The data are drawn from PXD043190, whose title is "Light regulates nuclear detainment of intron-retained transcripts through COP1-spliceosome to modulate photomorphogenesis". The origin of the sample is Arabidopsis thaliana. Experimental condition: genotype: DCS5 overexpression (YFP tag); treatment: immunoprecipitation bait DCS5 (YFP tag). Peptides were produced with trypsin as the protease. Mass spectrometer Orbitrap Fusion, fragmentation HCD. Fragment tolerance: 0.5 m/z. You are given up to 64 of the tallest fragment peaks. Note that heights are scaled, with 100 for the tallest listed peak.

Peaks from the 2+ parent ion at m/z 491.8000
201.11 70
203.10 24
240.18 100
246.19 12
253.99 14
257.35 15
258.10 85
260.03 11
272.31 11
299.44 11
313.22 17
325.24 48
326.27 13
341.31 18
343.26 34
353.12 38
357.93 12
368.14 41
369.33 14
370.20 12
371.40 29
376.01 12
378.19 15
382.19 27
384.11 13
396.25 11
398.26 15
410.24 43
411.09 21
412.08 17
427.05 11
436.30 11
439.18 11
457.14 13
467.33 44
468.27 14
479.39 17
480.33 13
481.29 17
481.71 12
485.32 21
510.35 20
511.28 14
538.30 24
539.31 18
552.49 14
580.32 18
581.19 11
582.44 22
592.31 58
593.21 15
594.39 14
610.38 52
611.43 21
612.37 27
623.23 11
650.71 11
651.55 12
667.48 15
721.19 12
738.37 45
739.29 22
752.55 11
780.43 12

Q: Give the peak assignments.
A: y2 +AL (203.10); y3 +G (260.03); y7 (612.37); b2 +TV (201.11); b3 +G (258.10); b7 (610.38); b9 +IG (780.43); b3-H2O (240.18); b4-H2O (353.12); b7-H2O (592.31); a4 (343.26); b7-H2O isotope (593.21); b7 isotope (611.43)

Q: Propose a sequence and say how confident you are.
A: TVGIPAAIGAL
Probability: 99%

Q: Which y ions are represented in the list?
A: y2, y3 and y7.

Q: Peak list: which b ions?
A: b2, b3, b7 and b9.